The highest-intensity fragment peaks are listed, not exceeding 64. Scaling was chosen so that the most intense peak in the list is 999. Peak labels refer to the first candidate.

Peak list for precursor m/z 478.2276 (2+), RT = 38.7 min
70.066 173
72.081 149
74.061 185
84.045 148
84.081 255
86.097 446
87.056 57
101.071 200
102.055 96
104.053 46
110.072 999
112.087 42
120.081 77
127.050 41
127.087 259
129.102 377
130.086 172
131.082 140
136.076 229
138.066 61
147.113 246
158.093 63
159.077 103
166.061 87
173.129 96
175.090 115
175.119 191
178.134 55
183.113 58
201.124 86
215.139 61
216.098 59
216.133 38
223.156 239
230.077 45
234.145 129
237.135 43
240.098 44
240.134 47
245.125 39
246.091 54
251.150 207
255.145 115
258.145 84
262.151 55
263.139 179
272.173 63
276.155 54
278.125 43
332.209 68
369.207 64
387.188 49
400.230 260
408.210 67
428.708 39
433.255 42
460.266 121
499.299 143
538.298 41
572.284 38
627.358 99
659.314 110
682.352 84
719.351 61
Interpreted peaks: 175.119: y1, 262.151: y2, 538.298: y4, 682.352: y6, 159.077: b2, 158.093: y1-NH3, 245.125: y2-NH3, 74.061: a1, 131.082: a2, 86.097: immonium L/I, 112.087: immonium R-NH3, 136.076: immonium Y
Proposed sequence: TGDGSYISR 80%
Observed mass: 954.441 Da

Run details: In terms of species, the sample is from Staphylococcus aureus. The sample: strain: SA191REV (sequence type 239); material: cells; medium: LB. Digestion: trypsin. Acquired on Q Exactive HF.